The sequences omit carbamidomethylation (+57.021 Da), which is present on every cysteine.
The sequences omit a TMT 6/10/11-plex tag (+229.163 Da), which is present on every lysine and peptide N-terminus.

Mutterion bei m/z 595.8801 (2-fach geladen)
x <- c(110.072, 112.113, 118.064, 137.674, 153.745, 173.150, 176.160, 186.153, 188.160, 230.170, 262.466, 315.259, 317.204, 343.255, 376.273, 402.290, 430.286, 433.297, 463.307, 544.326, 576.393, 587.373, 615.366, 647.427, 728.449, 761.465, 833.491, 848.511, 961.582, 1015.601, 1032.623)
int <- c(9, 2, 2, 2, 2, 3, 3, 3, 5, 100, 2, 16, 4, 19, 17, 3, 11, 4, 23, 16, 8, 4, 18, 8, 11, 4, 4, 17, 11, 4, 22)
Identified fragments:
m/z 376.273: y1 +K
m/z 463.307: y2 +S
m/z 576.393: y3 +L
m/z 647.427: y4 +A
m/z 761.465: y5 +N
m/z 848.511: y6 +S
m/z 343.255: b1 +L
m/z 430.286: b2 +S
m/z 544.326: b3 +N
m/z 615.366: b4 +A
m/z 728.449: b5 +L
m/z 315.259: a1
m/z 402.290: a2
m/z 587.373: parent-NH3++
m/z 230.170: tag ion
First choice: LSNALSK, confident, 99%
Modifications: only the fixed ones | Chemical formula: C47[13C]8H97N11[15N]2O15 | Theoretical neutral mass: 1189.7436 Da | Mass error: +1.7 ppm | Backbone bonds with an ion: 6 of 6 | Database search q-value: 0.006 | Precursor neutral mass: 1189.746 Da | Stretches of unproven order: none

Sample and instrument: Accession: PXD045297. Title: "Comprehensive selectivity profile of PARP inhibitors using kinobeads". Source species: Homo sapiens. The sample: material: lysate mix of HEK293, K-562, HepG2 cells and placenta; method: kinobeads pull-down, TMT labelled. The enzyme used for digestion was trypsin.